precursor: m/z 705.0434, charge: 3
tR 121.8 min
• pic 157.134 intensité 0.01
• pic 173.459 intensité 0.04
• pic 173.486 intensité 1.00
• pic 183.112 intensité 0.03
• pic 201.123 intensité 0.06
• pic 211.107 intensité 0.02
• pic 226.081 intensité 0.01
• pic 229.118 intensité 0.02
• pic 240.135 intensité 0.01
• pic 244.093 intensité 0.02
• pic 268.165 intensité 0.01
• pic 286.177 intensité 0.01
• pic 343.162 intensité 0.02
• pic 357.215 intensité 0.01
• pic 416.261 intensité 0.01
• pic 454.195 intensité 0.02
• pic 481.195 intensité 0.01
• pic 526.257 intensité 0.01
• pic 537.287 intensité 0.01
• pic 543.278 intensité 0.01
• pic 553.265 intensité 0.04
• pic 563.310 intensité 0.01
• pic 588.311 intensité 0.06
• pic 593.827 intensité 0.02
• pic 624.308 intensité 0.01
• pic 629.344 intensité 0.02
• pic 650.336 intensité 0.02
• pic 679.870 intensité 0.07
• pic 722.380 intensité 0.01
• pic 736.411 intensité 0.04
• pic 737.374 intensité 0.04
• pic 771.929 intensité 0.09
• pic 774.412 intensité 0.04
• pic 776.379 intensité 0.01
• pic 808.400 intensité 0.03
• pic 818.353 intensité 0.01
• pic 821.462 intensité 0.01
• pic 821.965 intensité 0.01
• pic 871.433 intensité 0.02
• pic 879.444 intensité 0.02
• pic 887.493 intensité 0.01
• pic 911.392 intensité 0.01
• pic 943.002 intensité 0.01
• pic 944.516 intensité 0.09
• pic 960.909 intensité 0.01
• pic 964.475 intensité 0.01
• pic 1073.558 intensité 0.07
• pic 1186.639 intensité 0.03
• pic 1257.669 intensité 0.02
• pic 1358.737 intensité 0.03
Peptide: EVENVAITALEGLK(+58.01)GDLAGR (confidence 75%)
Observed mass: 2112.108 Da
Peak labels:
mz,ion
416.261,y4
588.311,y6
774.412,y7
887.493,y8
944.516,y9
1073.558,y10
537.287,y10(2+)
1186.639,y11
593.827,y11(2+)
1257.669,y12
629.344,y12(2+)
1358.737,y13
679.870,y13(2+)
736.411,y14(2+)
771.929,y15(2+)
821.462,y16(2+)
943.002,y18(2+)
229.118,b2
211.107,b2-18
454.195,b4-18
553.265,b5-18
737.374,b7-18
201.123,a2
268.165,internal AIT-18
286.177,internal AIT
343.162,internal VEN
357.215,internal GLK(+58.01)
821.965,y16(2+) iso1

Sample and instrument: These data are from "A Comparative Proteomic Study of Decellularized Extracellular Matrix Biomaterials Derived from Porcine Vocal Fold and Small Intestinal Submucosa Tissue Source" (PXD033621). Species sampled: Sus scrofa. The study compares the proteomes of decellularized extracellular matrix (dECM) biomaterials from two porcine tissue sources. Native vocal fold tissue, vocal fold dECM, and a commercial small intestinal submucosa dECM were each analysed in six runs. The sample: material: vocal fold; treatment: native (not decellularized). Digestion was done with trypsin. Mass spectrometer: Orbitrap Fusion.